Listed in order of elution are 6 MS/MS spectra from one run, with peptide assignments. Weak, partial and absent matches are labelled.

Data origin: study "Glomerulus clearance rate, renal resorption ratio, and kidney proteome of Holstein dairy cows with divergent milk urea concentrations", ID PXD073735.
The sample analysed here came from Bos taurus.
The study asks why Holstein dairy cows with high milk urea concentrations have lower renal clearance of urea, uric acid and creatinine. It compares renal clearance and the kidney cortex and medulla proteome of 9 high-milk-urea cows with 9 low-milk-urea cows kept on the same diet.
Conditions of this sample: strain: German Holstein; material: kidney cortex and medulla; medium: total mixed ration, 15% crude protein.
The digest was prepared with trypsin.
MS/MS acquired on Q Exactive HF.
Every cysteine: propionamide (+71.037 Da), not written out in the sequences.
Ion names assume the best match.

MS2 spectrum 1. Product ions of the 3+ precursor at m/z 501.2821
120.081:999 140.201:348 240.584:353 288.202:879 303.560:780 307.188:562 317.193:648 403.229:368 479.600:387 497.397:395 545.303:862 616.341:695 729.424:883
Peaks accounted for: no assignments
Assignment: none found

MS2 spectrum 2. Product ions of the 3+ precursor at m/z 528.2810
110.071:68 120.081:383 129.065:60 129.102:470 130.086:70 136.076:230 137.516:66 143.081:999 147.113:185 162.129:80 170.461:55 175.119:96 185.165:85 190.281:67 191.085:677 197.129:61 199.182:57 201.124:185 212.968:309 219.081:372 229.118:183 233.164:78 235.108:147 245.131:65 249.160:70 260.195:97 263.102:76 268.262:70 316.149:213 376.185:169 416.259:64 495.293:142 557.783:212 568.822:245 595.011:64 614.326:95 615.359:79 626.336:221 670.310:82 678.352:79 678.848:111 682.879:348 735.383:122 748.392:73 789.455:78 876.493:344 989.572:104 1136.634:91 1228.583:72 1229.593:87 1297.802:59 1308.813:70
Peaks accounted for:
- a(2), 191.085
- y(1)-H2O, 129.102
- imm(F), 120.081
- b(2), 219.081
- y(11)++, 682.879
- y(7), 876.493
- y(9)++, 568.822
- y(10)++, 626.336
- y(1), 147.113
- internal LDF, 376.185
- y(8)++, 495.293
- y(8), 989.572
- y(2), 260.195
- y(9), 1136.634
- y(6), 789.455
- y(12)++, 748.392
- y(1)-NH3, 130.086
Assignment: SMLDFLSERPFLK - 0.99
Intensity explained: 47%
Backbone bonds with an ion: 9 of 12

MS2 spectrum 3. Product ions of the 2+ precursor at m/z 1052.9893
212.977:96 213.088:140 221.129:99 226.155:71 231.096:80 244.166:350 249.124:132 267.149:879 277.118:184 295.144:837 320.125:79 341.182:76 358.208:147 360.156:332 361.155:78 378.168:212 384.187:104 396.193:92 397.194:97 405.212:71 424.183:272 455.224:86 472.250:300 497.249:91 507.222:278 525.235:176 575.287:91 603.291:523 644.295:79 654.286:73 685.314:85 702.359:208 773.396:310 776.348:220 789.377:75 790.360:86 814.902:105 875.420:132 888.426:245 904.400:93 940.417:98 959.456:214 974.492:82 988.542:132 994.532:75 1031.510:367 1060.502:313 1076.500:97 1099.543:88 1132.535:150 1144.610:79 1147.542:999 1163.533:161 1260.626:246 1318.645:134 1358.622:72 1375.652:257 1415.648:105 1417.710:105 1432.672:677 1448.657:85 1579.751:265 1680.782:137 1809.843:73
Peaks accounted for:
- y(10), 1260.626
- y(9), 1163.533
- b(14), 1680.782
- b(15), 1809.843
- y(3)-H2O, 405.212
Assignment: ELCVEPTPRPCTPDEFK at M+2 - 0.30

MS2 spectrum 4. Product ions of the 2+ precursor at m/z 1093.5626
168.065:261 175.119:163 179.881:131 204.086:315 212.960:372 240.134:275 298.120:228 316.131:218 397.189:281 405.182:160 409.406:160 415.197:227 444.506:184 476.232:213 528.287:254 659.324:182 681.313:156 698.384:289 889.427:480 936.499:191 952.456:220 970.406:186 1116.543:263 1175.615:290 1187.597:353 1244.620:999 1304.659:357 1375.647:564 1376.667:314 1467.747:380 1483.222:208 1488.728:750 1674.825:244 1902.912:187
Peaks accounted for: no assignments
Assignment: no peptide assigned

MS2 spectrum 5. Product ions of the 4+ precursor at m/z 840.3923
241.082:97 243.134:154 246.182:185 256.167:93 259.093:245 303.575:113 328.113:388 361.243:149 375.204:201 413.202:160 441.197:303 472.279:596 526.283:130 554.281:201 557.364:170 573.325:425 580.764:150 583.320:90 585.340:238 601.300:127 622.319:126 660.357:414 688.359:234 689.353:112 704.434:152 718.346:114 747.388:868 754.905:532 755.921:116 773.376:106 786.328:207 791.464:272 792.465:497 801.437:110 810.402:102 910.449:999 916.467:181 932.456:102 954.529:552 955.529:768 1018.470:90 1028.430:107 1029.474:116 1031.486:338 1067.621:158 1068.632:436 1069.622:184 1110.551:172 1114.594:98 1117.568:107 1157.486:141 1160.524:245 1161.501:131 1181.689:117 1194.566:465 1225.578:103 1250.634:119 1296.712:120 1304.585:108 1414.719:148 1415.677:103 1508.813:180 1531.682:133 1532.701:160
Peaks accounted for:
- y(8), 910.449
- y(7), 747.388
- y(4), 472.279
- y(5), 573.325
- y(6), 660.357
- b(9), 1031.486
- b(10), 1160.524
- b(3), 375.204
- y(2), 246.182
- y(10), 1110.551
- b(13), 1531.682
- b(5), 601.300
- b(7), 773.376
- y(11), 1225.578
Assignment: INFPETAEEELEEIASENSDSIYSSTPEVK at M+1 - 0.85
Intensity explained: 33%
Backbone bonds with an ion: 14 of 29

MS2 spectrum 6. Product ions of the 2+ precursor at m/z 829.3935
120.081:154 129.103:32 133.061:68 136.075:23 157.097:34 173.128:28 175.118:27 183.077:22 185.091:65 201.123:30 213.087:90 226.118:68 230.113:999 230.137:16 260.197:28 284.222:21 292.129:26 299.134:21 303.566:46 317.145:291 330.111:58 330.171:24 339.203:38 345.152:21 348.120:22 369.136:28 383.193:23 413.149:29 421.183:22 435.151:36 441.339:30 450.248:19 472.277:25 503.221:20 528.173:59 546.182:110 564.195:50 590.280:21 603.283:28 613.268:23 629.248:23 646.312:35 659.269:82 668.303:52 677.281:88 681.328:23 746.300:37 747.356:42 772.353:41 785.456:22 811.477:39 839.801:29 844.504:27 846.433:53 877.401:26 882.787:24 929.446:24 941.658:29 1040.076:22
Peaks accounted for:
- y(2), 230.113
- y(3), 317.145
- imm(F), 120.081
- b(5)-H2O, 546.182
- y(2)-NH3, 213.087
- b(6), 677.281
- b(6)-H2O, 659.269
- y(1), 133.061
- internal SP, 185.091
- b(3)-H2O, 330.111
- y(6), 668.303
- b(5), 564.195
- b(7)-H2O, 772.353
- internal AM[+15.9949]TD, 435.151
- internal SP-CO, 157.097
- internal IS, 201.123
- internal IS-CO, 173.128
- b(8), 877.401
- internal GFS, 292.129
- b(2)-H2O, 183.077
- b(3), 348.120
- y(3)-H2O, 299.134
- y(5)-H2O, 503.221
Assignment: EAM[+15.9949]TDIISLFGFSPN - 0.99
Intensity explained: 69%
Backbone bonds with an ion: 8 of 14